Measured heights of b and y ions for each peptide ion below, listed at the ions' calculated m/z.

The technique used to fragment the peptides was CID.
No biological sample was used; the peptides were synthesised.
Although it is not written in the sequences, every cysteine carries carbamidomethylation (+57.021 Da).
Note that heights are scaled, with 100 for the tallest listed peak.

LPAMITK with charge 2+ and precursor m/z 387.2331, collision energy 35
> 211.144 5 (b2)
> 330.691 100 (y6++)
> 492.285 2 (y4)
> 563.322 27 (y5)
> 627.353 1 (b6)
> 660.375 34 (y6)

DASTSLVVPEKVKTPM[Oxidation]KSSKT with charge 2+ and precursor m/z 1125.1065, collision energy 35
> 550.320 6 (y5)
> 575.267 6 (b6)
> 674.336 13 (b7)
> 738.908 3 (y13++)
> 773.404 10 (b8)
> 776.933 3 (b15++)
> 788.442 6 (y14++)
> 794.408 19 (y7)
> 894.519 10 (y16++)
> 895.455 13 (y8)
> 914.498 6 (b17++)
> 938.035 3 (y17++)
> 988.558 6 (y18++)
> 999.499 3 (b10)
> 1001.530 3 (b19++)
> 1023.550 19 (y9)
> 1032.074 6 (y19++)
> 1065.577 74 (b20++)
> 1067.593 45 (y20++)
> 1226.663 13 (b12)
> 1250.714 6 (y11)
> 1354.758 16 (b13)
> 1455.805 13 (b14)
> 1476.809 100 (y13)
> 1575.877 29 (y14)
> 1674.946 6 (y15)

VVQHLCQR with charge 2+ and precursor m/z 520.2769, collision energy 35
> 175.119 6 (y1)
> 199.144 15 (b2)
> 303.178 17 (y2)
> 327.203 13 (b3)
> 357.179 19 (y5++)
> 421.208 35 (y6++)
> 433.221 2 (b7++)
> 463.208 71 (y3)
> 464.262 40 (b4)
> 470.743 62 (y7++)
> 576.292 63 (y4)
> 577.346 52 (b5)
> 713.351 100 (y5)
> 737.376 13 (b6)
> 841.410 58 (y6)
> 865.435 10 (b7)

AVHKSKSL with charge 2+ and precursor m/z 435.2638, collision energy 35
> 171.113 3 (b2)
> 219.134 6 (y2)
> 308.172 13 (b3)
> 326.200 11 (b6++)
> 347.229 2 (y3)
> 350.211 100 (y6++)
> 369.716 13 (b7++)
> 399.745 10 (y7++)
> 523.299 2 (b5)
> 562.356 17 (y5)
> 651.394 9 (b6)
> 699.415 13 (y6)

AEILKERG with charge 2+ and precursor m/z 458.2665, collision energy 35
> 201.087 36 (b2)
> 232.140 8 (y2)
> 245.143 3 (y4++)
> 301.685 6 (y5++)
> 314.171 36 (b3)
> 342.700 1 (b6++)
> 358.227 100 (y6++)
> 361.183 34 (y3)
> 420.751 13 (b7++)
> 422.748 19 (y7++)
> 427.255 9 (b4)
> 489.278 81 (y4)
> 602.362 84 (y5)
> 684.393 3 (b6)
> 715.446 32 (y6)

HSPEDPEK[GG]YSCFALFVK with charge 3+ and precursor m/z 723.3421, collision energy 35
> 225.098 4 (b2)
> 226.100 1 (b4++)
> 246.181 2 (y2)
> 332.140 1 (b6++)
> 393.250 7 (y3)
> 442.739 2 (y7++)
> 451.194 11 (b4)
> 486.255 2 (y8++)
> 506.334 7 (y4)
> 517.731 5 (b8++)
> 566.221 38 (b5)
> 567.786 5 (y9++)
> 577.371 6 (y5)
> 599.262 4 (b9++)
> 642.778 5 (b10++)
> 663.273 4 (b6)
> 688.855 10 (y10++)
> 753.376 2 (y11++)
> 792.316 13 (b7)
> 796.328 2 (b12++)
> 801.903 100 (y12++)
> 831.846 4 (b13++)
> 859.416 5 (y13++)
> 884.470 11 (y7)
> 888.388 9 (b14++)
> 923.938 2 (y14++)
> 961.923 5 (b15++)
> 971.502 25 (y8)
> 972.464 52 (y15++)
> 1011.457 13 (b16++)
> 1015.980 12 (y16++)
> 1034.454 3 (b8)
> 1134.565 15 (y9)

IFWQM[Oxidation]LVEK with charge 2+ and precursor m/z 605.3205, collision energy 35
> 261.160 18 (b2)
> 276.155 7 (y2)
> 375.224 9 (y3)
> 447.239 5 (b3)
> 475.244 84 (y7++)
> 488.308 8 (y4)
> 548.778 36 (y8++)
> 575.298 6 (b4)
> 635.343 17 (y5)
> 722.333 5 (b5)
> 763.402 29 (y6)
> 835.417 8 (b6)
> 934.486 16 (b7)
> 949.481 100 (y7)
> 1063.528 10 (b8)
> 1096.550 7 (y8)

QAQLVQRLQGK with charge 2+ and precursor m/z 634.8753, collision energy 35
> 204.134 22 (y2)
> 328.162 22 (b3)
> 332.193 22 (y3)
> 441.246 11 (b4)
> 445.277 33 (y4)
> 471.298 11 (y8++)
> 533.312 33 (b9++)
> 535.327 56 (y9++)
> 540.314 78 (b5)
> 561.823 44 (b10++)
> 570.846 44 (y10++)
> 601.378 56 (y5)
> 668.373 11 (b6)
> 729.437 89 (y6)
> 828.505 100 (y7)
> 937.558 67 (b8)
> 941.589 78 (y8)
> 1065.616 67 (b9)
> 1069.648 11 (y9)
> 1122.638 33 (b10)
> 1140.685 11 (y10)

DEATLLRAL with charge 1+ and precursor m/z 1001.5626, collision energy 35
> 417.162 2 (b4)
> 530.246 2 (b5)
> 585.408 2 (y5)
> 643.330 1 (b6)
> 686.456 2 (y6)
> 757.493 54 (y7)
> 799.431 21 (b7)
> 870.468 11 (b8)
> 886.536 100 (y8)